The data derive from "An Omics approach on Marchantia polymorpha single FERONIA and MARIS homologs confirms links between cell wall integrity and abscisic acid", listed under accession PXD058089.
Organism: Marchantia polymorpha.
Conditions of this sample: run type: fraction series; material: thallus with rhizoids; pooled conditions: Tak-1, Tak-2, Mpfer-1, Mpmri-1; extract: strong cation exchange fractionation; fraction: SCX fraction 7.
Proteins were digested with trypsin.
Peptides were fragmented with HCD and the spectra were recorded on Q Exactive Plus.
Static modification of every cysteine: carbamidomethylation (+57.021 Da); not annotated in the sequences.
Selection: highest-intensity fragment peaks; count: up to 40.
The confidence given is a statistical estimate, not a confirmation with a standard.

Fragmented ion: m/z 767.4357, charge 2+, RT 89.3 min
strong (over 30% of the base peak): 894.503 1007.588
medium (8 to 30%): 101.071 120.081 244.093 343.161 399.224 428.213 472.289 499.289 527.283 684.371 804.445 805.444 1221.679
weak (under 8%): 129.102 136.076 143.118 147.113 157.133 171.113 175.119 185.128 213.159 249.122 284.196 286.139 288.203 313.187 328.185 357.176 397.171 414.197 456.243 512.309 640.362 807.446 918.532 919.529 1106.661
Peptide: ALQDVLPLPDLSPR
P(correct): 99%
Modified residues: none
Molecular formula: C69H116N18O21
Monoisotopic mass: 1532.8562 Da
Error: +0.4 ppm
Matched intensity: 77%
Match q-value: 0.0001
Source protein: RimM N-terminal domain-containing protein (AXG93_154s1740, A0A176VIJ4)
Organism: Marchantia polymorpha
Observed mass: 1532.857 Da
Assignments: 175.119 [y1], 472.289 [y4], 684.371 [y6], 399.224 [y7(2+)], 894.503 [y8], 1007.588 [y9], 1106.661 [y10], 1221.679 [y11], 185.128 [b2], 313.187 [b3], 428.213 [b4], 527.283 [b5], 640.362 [b6], 157.133 [a2], 499.289 [a5], 213.159 [int. VL], 244.093 [int. QD], 328.185 [int. DVL], 343.161 [int. QDV], 357.176 [int. LQD], 456.243 [int. LQDV], 101.071 [immonium Q]